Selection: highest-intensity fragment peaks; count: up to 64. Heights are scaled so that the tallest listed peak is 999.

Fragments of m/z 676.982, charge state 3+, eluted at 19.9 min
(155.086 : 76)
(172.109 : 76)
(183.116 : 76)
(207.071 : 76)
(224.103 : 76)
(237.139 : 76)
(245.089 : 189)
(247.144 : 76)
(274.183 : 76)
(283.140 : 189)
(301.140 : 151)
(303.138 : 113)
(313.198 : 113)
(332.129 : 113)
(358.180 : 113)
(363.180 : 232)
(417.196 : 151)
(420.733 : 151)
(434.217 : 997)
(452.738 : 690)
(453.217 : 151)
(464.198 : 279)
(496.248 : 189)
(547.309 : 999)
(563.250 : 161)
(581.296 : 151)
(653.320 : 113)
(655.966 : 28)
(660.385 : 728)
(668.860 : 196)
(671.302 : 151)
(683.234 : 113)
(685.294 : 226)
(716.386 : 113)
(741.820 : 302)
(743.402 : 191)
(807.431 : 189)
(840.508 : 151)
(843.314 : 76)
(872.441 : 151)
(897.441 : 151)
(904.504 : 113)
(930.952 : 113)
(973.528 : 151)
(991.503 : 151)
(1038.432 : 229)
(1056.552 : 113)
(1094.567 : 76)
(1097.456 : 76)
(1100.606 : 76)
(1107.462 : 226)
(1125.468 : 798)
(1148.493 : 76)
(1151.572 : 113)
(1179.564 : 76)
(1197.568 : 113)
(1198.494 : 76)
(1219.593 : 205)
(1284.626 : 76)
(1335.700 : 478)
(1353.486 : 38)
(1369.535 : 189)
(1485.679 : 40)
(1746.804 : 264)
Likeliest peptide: GPQYYHYESPM[+15.9949]ILAMGR
Confidence: near certain, 99%
Modified residues: oxidation on M11
Explained intensity: 56%
Backbone bonds with an ion: 8 of 16
Annotated peaks:
b3: 283.14
int. SPM[+15.9949]: 332.13
int. PM[+15.9949]I: 358.18
y3: 363.18
y4-NH3: 417.20
y4: 434.22
y8++: 452.74
y9++: 496.25
y5: 547.31
y6: 660.39
p-NH3+++: 671.30
b12++: 741.82
y7: 807.43
y9: 991.50
b8: 1038.43
y10-CH4SO: 1056.55
b9-H2O: 1107.46
b9: 1125.47
b11: 1369.54
y14: 1746.80

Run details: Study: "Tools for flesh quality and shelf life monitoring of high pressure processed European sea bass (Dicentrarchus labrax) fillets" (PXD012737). The sample was sourced from Dicentrarchus labrax. Peptides were generated by digestion with trypsin. MS/MS acquired on TripleTOF 5600.